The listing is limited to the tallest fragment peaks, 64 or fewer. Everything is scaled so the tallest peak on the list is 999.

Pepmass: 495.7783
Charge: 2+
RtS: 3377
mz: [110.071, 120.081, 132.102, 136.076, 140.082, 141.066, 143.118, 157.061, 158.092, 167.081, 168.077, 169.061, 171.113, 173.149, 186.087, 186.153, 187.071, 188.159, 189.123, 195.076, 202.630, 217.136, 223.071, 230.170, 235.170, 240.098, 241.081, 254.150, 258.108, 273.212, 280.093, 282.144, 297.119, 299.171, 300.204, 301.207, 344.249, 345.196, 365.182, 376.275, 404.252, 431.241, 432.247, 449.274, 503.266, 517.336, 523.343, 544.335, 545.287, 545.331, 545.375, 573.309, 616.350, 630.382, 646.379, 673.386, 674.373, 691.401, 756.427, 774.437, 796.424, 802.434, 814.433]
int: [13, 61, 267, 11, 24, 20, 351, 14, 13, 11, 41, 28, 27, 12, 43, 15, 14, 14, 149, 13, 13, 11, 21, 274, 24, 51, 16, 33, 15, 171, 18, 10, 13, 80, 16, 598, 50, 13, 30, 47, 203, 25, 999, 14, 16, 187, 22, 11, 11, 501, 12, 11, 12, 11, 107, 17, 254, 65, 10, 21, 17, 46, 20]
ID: [TMT6plex]-AMLEQGI, confident, 99%
Elemental formula: C40[13C]4H76N9[15N]O13S; Calculated monoisotopic mass: 989.5419 Da; Precursor mass error: +0.2 ppm; Bond coverage: 6 of 6; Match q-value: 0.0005; Observed mass: 989.542 Da; Order taken from the database: none
Labelled peaks: 132.102 = y1, 158.092 = int QG-CO, 171.113 = y2-H2O, 186.087 = int QG, 189.123 = y2, 230.170 = cleaved tag, 240.098 = int EQ-H2O, 258.108 = int EQ, 273.212 = a1, 299.171 = y3-H2O, 301.207 = b1, 404.252 = a2, 432.247 = b2, 517.336 = a3, 545.331 = b3, 646.379 = a4, 674.373 = b4, 774.437 = a5, 802.434 = b5

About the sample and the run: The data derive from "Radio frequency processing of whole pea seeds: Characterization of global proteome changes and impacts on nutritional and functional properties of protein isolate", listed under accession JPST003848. Sampled organism(s): Lathyrus oleraceus subsp. oleraceus. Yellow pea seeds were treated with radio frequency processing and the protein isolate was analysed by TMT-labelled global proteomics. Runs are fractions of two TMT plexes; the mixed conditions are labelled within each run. Sample conditions: material: seed protein isolate. Enzymatic digestion was performed using trypsin. Tandem mass spectra were obtained on Q Exactive by means of HCD fragmentation.